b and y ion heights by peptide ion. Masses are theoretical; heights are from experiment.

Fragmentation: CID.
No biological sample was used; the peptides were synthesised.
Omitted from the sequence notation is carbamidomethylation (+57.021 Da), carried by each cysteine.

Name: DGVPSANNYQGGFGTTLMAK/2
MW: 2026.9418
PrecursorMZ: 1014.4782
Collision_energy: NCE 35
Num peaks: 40
349.190 1 y3
369.177 1 b4
456.209 1 b5
462.274 1 y4
527.246 1 b6
563.322 1 y5
637.316 1 y12^2
641.289 1 b7
664.370 1 y6
694.337 1 y13^2
721.391 4 y7
751.359 1 y14^2
755.332 1 b8
786.877 1 y15^2
830.393 1 y16^2
868.460 2 y8
878.920 100 y17^2
918.395 2 b9
925.481 3 y9
928.454 3 y18^2
956.965 5 y19^2
982.503 22 y10
1046.454 1 b10
1103.475 1 b11
1110.561 4 y11
1160.497 1 b12
1273.625 3 y12
1307.565 1 b13
1364.587 1 b14
1387.667 2 y13
1465.634 1 b15
1501.710 2 y14
1566.682 1 b16
1572.748 1 y15
1659.780 1 y16
1679.766 1 b17
1756.832 1 y17
1810.807 1 b18
1855.901 1 y18
1881.844 1 b19

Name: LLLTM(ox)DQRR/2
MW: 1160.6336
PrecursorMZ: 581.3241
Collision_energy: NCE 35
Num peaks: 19
175.119 21 y1
227.175 14 b2
331.220 6 y2
340.259 11 b3
361.174 3 y5^2
441.307 25 b4
459.279 100 y3
468.240 30 y7^2
494.268 24 b8^2
524.782 29 y8^2
574.306 28 y4
588.343 6 b5
703.370 26 b6
721.341 8 y5
822.389 11 y6
831.428 5 b7
935.473 5 y7
987.529 22 b8
1048.557 1 y8

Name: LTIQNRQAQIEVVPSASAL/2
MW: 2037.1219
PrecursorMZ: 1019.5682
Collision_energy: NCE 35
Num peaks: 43
290.171 1 y3
328.223 1 b3
361.208 1 y4
448.240 1 y5
456.282 1 b4
527.294 4 b9^2
545.293 76 y6
570.325 1 b5
583.836 1 b10^2
644.361 25 y7
648.357 3 b11^2
697.891 7 b12^2
726.426 2 b6
734.910 1 y14^2
743.430 2 y8
747.425 9 b13^2
791.931 1 y15^2
795.952 1 b14^2
839.468 1 b15^2
854.484 4 b7
872.472 8 y9
874.986 3 b16^2
912.502 1 y17^2
918.502 6 b17^2
925.521 5 b8
954.021 11 b18^2
963.026 1 y18^2
985.556 3 y10
1053.580 7 b9
1113.615 2 y11
1166.664 20 b10
1184.652 1 y12
1295.707 7 b11
1312.711 1 y13
1394.775 33 b12
1468.812 1 y14
1493.844 100 b13
1582.855 1 y15
1590.896 1 b14
1677.928 1 b15
1710.913 1 y16
1748.965 1 b16
1835.997 1 b17

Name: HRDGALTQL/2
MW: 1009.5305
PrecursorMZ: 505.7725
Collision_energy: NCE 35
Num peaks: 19
260.160 6 y2
269.130 1 b5^2
294.167 7 b2
325.672 5 b6^2
361.208 8 y3
376.196 15 b7^2
409.194 7 b3
437.243 1 y8^2
440.225 100 b8^2
466.216 3 b4
474.292 6 y4
537.253 8 b5
545.329 1 y5
602.351 1 y6
650.337 29 b6
717.378 2 y7
751.385 18 b7
873.479 3 y8
879.443 3 b8

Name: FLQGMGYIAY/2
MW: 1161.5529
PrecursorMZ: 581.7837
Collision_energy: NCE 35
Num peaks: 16
182.081 54 y1
253.118 25 y2
261.160 58 b2
366.202 18 y3
389.218 21 b3
446.240 14 b4
529.266 25 y4
577.280 1 b5
586.287 3 y5
634.302 4 b6
717.328 3 y6
774.349 27 y7
797.365 25 b7
902.408 4 y8
910.449 57 b8
981.486 100 b9

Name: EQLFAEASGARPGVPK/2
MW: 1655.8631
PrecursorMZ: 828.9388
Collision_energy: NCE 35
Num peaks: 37
244.166 14 y2
258.108 5 b2
343.234 3 y3
371.193 10 b3
391.238 4 y8^2
400.255 4 y4
470.272 7 y10^2
497.308 41 y5
518.261 6 b4
534.793 6 y11^2
570.312 23 y12^2
589.298 13 b5
629.315 11 b12^2
643.846 39 y13^2
653.409 36 y6
700.388 49 y14^2
707.360 25 b14^2
724.446 24 y7
755.886 29 b15^2
764.418 60 y15^2
781.468 60 y8
789.378 37 b7
868.500 68 y9
876.410 5 b8
933.431 9 b9
939.537 77 y10
1004.468 4 b10
1068.580 66 y11
1139.617 75 y12
1160.569 95 b11
1257.622 1 b12
1286.685 44 y13
1314.644 3 b13
1399.769 15 y14
1413.712 100 b14
1510.765 11 b15
1527.828 5 y15

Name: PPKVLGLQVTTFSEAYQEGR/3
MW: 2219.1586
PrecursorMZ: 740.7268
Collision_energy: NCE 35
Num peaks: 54
232.140 8 y2
245.124 1 y4^2
268.184 1 b5^2
323.208 5 b3
326.656 2 y5^2
353.237 1 b7^2
361.183 21 y3
362.175 3 y6^2
417.266 3 b8^2
422.276 2 b4
426.696 1 y7^2
466.800 15 b9^2
470.212 5 y8^2
489.242 45 y4
517.324 14 b10^2
535.360 8 b5
543.746 8 y9^2
567.848 24 b11^2
592.382 6 b6
594.270 10 y10^2
641.382 30 b12^2
644.794 8 y11^2
652.305 88 y5
684.898 36 b13^2
694.328 7 y12^2
705.466 32 b7
723.342 100 y6
749.419 8 b14^2
758.357 4 y13^2
784.938 45 b15^2
814.899 1 y14^2
833.524 14 b8
843.410 3 y15^2
852.385 54 y7
866.469 27 b16^2
899.952 3 y16^2
930.499 29 b17^2
932.593 23 b9
939.417 93 y8
949.486 2 y17^2
995.020 40 b18^2
1013.534 1 y18^2
1023.531 5 b19^2
1033.641 10 b10
1062.060 1 y19^2
1086.485 49 y9
1134.688 8 b11
1187.533 21 y10
1281.757 4 b12
1288.580 9 y11
1368.789 2 b13
1387.649 1 y12
1731.932 1 b16
1798.897 1 y16

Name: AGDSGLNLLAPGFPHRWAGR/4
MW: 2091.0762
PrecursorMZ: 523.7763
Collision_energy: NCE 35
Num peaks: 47
175.119 1 y1
232.140 1 y2
244.093 2 b3
245.132 1 y4^2
261.477 1 y6^3
293.828 1 y7^3
303.178 1 y3
323.183 1 y5^2
331.125 2 b4
342.851 1 y8^3
388.146 1 b5
391.712 1 y6^2
394.209 85 y10^3
417.888 23 y11^3
440.238 3 y7^2
455.583 6 y12^3
489.257 1 y4
493.277 3 y13^3
501.230 3 b6
513.773 1 y8^2
531.292 1 y14^3
542.283 3 y9^2
568.986 3 y15^3
587.994 2 y16^3
590.810 100 y10^2
597.309 1 b17^3
615.273 6 b7
617.004 11 y17^3
626.328 44 y11^2
645.358 1 y5
655.346 13 y18^3
674.354 3 y19^3
682.870 14 y12^2
724.370 1 b15^2
728.357 20 b8
739.412 3 y13^2
782.417 1 y6
796.434 1 y14^2
802.421 1 b16^2
841.441 15 b9
879.470 1 y7
895.460 2 b17^2
912.479 9 b10
959.490 1 b19^2
1009.531 1 b11
1066.553 1 b12
1213.621 1 b13

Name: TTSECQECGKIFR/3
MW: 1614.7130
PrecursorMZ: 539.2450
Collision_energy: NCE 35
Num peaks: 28
175.119 2 y1
203.103 6 b2
218.139 1 y3^2
282.187 1 y4^2
290.135 1 b3
310.698 1 y5^2
322.187 1 y2
390.713 2 y6^2
419.177 1 b4
435.271 1 y3
455.234 1 y7^2
563.366 1 y4
579.208 1 b5
591.232 1 b10^2
599.279 10 y9^2
620.388 1 y5
663.800 8 y10^2
707.266 100 b6
707.316 100 y11^2
721.308 1 b12^2
757.840 3 y12^2
780.419 1 y6
836.309 1 b7
909.461 1 y7
996.340 1 b8
1037.520 1 y8
1053.361 1 b9
1181.456 1 b10

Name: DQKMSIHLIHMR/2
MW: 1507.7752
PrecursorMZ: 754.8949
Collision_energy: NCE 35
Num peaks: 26
244.093 4 b2
306.159 8 y2
352.176 1 b6^2
372.188 4 b3
443.218 39 y3
460.268 5 y7^2
477.247 1 b8^2
503.228 16 b4
556.302 40 y4
569.305 8 y9^2
590.260 6 b5
602.319 1 b10^2
633.352 49 y10^2
669.386 57 y5
697.381 100 y11^2
703.344 15 b6
806.445 60 y6
840.403 14 b7
919.529 19 y7
953.487 21 b8
1006.561 60 y8
1066.571 29 b9
1137.602 45 y9
1203.630 7 b10
1265.697 7 y10
1334.671 8 b11